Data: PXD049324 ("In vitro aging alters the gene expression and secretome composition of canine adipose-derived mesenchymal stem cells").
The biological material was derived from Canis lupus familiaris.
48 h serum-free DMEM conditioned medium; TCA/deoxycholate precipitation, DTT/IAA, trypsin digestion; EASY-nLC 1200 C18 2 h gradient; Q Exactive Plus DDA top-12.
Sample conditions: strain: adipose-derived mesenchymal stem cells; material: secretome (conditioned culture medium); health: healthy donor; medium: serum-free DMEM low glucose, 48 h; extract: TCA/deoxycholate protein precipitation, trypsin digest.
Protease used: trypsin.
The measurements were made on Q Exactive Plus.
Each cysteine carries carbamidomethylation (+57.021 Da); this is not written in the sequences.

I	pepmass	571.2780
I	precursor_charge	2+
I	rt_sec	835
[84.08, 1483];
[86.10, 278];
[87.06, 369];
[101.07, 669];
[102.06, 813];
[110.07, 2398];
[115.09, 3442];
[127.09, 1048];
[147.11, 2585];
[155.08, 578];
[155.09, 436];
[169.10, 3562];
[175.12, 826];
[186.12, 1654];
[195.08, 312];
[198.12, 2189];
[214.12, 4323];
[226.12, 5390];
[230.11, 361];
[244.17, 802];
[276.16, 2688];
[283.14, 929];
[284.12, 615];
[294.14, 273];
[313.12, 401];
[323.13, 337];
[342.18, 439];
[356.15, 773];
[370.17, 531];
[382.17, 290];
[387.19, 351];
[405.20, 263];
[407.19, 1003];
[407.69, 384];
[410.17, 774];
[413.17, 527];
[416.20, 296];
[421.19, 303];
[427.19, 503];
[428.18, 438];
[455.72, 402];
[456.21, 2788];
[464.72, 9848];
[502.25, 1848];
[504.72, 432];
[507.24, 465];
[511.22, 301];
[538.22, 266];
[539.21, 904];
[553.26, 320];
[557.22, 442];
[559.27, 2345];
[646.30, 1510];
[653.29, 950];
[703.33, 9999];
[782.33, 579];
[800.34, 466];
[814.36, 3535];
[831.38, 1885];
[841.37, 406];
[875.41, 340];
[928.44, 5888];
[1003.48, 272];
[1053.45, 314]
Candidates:
#1 VNPQGSGPEEK: near certain
PTMs: none
Molecular formula: C47H76N14O19
Monoisotopic mass: 1140.5411 Da
Matched intensity: 76%
Backbone bonds with an ion: 9 of 10
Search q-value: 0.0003
Order taken from the database: V1-N2
Fragment matches: y7 703.33, y9++ 464.72, y9 928.44, int. PQ 226.12, b2 214.12, y8-NH3 814.36, y9-NH3++ 456.21, y2 276.16, y1 147.11, y5 559.27, int. PQ-CO 198.12, y8 831.38, y4 502.25, a2 186.12, y6 646.30, imm K-NH3 84.08, int. GP-CO 127.09, y8-H2O++ 407.19, int. PQG 283.14, imm E 102.06, int. PEE 356.15, imm Q 101.07, int. GPE 284.12, int. GP 155.08, int. PQGS 370.17, int. GPEE 413.17, int. PQGSG 427.19, y9-H2O++ 455.72, y8-NH3++ 407.69, imm N 87.06, y3-H2O 387.19, y8++ 416.20, b3-NH3 294.14, y3 405.20